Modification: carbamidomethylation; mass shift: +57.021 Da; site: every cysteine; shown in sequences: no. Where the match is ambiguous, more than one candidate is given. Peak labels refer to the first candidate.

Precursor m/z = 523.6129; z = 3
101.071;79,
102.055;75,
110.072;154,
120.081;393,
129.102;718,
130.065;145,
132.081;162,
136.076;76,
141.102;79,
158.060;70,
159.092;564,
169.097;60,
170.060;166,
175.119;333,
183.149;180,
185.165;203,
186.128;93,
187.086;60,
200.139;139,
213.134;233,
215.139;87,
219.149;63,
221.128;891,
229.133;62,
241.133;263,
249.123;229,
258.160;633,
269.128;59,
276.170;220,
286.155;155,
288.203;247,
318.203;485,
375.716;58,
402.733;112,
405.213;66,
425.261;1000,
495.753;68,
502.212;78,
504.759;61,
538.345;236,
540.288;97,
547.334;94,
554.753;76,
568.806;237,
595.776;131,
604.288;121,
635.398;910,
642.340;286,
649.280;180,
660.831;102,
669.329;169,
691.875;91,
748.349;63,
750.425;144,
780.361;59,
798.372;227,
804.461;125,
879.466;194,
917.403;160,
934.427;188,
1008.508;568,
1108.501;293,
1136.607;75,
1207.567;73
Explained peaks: y1 175.119, y2 288.203, y3 425.261, y3^2 213.134, y4 538.345, y5 635.398, y5^2 318.203, y6 750.425, y6^2 375.716, y7 879.466, y8 1008.508, y8^2 504.759, y9 1136.607, y9^2 568.806, y10^2 642.340, y11^2 691.875, b2 286.155, b7 934.427, y8-H2O^2 495.753, b7-NH3 917.403, a2 258.160, FK internal 276.170, FKE internal 405.213, KEED internal 502.212, immonium E 102.055, immonium H 110.072, immonium F 120.081, immonium W 159.092
Suggested sequence: WVFKEEDPIHLR (0.99)
Molecular formula: C74H109N19O19; Mass error: +1.4 ppm; Matched intensity: 58%; Bond coverage: 11 of 11; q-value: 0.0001; Observed mass: 1567.817 Da; Residues the ladder does not order: none

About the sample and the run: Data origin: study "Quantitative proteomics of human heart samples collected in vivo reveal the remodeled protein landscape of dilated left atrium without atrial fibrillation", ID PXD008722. The sample was prepared from Homo sapiens. Conditions of this sample: material: right atrium biopsy; clinical group: mitral valve regurgitation; fraction: 8. Proteins were digested with trypsin. Acquired on Q Exactive with HCD.